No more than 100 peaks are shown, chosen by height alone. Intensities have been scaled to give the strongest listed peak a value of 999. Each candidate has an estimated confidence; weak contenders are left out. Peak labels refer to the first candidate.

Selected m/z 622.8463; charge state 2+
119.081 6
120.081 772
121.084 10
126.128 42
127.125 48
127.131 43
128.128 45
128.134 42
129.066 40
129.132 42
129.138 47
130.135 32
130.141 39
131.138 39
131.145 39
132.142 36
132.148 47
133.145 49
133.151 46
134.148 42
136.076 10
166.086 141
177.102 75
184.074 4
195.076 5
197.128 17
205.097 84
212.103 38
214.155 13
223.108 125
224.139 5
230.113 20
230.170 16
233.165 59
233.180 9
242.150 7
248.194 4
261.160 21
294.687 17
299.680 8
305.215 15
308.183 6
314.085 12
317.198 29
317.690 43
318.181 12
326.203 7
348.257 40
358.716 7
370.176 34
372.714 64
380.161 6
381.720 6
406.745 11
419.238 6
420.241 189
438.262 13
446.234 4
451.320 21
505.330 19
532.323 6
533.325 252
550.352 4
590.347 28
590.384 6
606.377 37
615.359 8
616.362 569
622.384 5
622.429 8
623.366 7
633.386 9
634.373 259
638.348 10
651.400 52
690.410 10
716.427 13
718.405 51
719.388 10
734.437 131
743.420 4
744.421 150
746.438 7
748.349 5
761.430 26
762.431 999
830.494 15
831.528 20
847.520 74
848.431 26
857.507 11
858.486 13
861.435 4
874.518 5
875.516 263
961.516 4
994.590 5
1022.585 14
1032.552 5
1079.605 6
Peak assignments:
166.086: y1
223.108: y2
370.176: y3
420.241: b1
533.325: b2
634.373: b3
762.431: b4
875.516: b5
1022.585: b6
1079.605: b7
205.097: y2-H2O
616.362: b3-H2O
744.421: b4-H2O
857.507: b5-H2O
858.486: b5-NH3
505.330: a2
606.377: a3
734.437: a4
847.520: a5
994.590: a6
212.103: int. TQ-H2O
214.155: int. QL-CO
230.113: int. TQ
233.165: int. LF-CO
242.150: int. QL
261.160: int. LF
318.181: int. LFG
120.081: immonium F
305.215: cleaved tag
126.128: reporter ion
127.125: reporter ion
127.131: reporter ion
128.128: reporter ion
128.134: reporter ion
129.132: reporter ion
129.138: reporter ion
130.135: reporter ion
130.141: reporter ion
131.138: reporter ion
131.145: reporter ion
132.142: reporter ion
132.148: reporter ion
133.145: reporter ion
133.151: reporter ion
134.148: reporter ion
121.084: immonium F 13C
Ranked matches:
1) [TMTpro]-DLTQLFGF [99%]
PTMs: a TMTpro tag on the N-terminus | Chemical formula: C53[13C]7H90N10[15N]2O16 | Monoisotopic mass: 1243.6773 Da | Error: +0.6 ppm | Intensity explained: 86% | Bonds covered: 7 of 7 | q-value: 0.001 | Protein match: Dipeptidyl peptidase 2 (Dpp7, Q9EPB1) | Location: 264-271 | Taxon: Rattus norvegicus | Cleavage: one end was not made by the enzyme | Order not shown by the fragments: none

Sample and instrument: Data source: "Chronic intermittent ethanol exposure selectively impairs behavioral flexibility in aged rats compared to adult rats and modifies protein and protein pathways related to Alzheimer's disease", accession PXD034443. Taxonomy: Rattus norvegicus. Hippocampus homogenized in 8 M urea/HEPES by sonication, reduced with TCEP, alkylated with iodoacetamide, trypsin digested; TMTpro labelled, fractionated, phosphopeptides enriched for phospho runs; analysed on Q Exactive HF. Experimental condition: material: hippocampus; time: young adult (8 weeks old at start); tmt mix: ethanol gavage and water gavage rats; fraction: 14. Proteins were proteolysed with trypsin. Instrument: Q Exactive HF.